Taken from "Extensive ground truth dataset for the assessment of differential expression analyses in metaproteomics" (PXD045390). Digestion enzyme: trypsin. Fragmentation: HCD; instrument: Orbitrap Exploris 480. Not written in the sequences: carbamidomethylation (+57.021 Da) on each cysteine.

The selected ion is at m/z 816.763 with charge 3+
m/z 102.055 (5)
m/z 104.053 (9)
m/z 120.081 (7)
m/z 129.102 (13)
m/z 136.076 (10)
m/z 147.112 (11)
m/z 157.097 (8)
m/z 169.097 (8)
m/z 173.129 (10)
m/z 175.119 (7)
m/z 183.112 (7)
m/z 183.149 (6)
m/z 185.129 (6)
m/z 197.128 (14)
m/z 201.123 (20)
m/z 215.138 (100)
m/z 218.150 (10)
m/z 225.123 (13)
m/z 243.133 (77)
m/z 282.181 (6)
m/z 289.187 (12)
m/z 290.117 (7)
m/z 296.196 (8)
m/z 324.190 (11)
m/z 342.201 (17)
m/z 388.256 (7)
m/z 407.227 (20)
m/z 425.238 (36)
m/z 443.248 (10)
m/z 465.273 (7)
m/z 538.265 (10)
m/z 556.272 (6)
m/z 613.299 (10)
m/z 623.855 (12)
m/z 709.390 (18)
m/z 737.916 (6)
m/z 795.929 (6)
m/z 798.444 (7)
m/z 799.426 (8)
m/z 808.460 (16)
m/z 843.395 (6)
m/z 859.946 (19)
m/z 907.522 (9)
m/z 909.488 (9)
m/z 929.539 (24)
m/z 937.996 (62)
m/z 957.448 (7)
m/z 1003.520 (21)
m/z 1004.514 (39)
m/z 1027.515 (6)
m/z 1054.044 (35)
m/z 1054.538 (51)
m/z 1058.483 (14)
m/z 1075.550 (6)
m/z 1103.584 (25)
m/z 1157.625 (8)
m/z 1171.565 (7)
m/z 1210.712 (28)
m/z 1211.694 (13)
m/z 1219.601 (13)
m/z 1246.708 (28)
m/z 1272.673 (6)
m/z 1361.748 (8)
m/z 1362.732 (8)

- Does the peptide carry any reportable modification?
  No modification to report.

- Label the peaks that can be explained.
  y1 (147.112) | y2 (218.150) | y3 (289.187) | y4 (388.256) | y7 (709.390) | y8 (808.460) | y9 (907.522) | y12 (1246.708) | y12^2+ (623.855) | y13 (1361.748) | y14^2+ (737.916) | y16^2+ (859.946) | y17^2+ (909.488) | y18^2+ (937.996) | y19^2+ (1003.520) | y20^2+ (1054.044) | y21^2+ (1103.584) | b2 (243.133) | b3 (342.201) | b4 (443.248) | y1-18 (129.102) | y2-17 (201.123) | b2-18 (225.123) | b3-18 (324.190) | b4-18 (425.238) | b5-18 (556.272) | b6-18 (613.299) | a1 (102.055) | a2 (215.138) | internal GV (157.097) | internal TMG (290.117) | imm. M (104.053) | imm. Y (136.076) | y20^2+ isotope (1054.538)

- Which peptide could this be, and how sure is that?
  EIVTMGVEDIDPNKVVGTYVAAK - high
Probably co-isolated: DVTM(+15.99)LTNFASDTFR, charge 2, m/z 817.38; its peaks: y1 (175.119) | y4 (538.265) | y7 (843.395) | y8 (957.448) | y9 (1058.483)